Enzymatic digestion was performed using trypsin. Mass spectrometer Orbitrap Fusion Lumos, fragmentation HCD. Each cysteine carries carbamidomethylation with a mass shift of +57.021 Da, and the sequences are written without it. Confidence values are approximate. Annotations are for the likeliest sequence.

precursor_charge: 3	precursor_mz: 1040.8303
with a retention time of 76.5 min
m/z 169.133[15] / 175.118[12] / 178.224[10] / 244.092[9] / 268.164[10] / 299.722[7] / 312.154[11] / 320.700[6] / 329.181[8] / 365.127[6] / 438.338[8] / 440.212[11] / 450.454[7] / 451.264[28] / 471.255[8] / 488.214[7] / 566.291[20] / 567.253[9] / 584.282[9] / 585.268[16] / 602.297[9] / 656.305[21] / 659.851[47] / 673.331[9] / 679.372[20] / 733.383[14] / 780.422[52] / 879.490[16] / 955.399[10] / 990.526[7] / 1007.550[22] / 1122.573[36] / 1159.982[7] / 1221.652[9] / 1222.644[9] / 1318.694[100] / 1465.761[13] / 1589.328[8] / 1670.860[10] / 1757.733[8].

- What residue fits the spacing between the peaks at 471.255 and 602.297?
  The gap amounts to 131.042; the matching residue is methionine (M) at residue mass 131.040.

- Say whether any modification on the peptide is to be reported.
  No, nothing to report.

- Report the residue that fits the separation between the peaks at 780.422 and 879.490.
  The residue mass of valine (V) is 99.068, which matches the gap of 99.068.

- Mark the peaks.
  175.12 → y1 +R
451.26 → y3 +YL
566.29 → y4 +D
679.37 → y5 +L
780.42 → y6 +T
879.49 → y7 +V
1007.55 → y8 +Q
1122.57 → y9 +D
1221.65 → y10 +V
1318.69 → y11 +P
659.85 → y11++
1465.76 → y12 +F
733.38 → y12++
471.26 → b5
602.30 → b6 +M
673.33 → b7 +A
990.53 → y8-NH3
268.16 → b3-H2O
584.28 → b6-H2O
585.27 → b6-NH3
656.31 → b7-NH3
244.09 → int(DQ)
312.15 → int(PVD)
329.18 → int(QVT)
365.13 → int(CGF)
440.21 → int(PVDQ)

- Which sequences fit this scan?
  ATIANMAPEYGATCGFFPVDQVTLDYLR (confidence 0.99)

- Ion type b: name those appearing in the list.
  b5, b6 and b7.

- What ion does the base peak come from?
  The identity of the m/z 1318.694 peak is y11: the last 11 residues (PVDQVTLDYLR), charge 1+.

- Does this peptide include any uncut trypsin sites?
  None.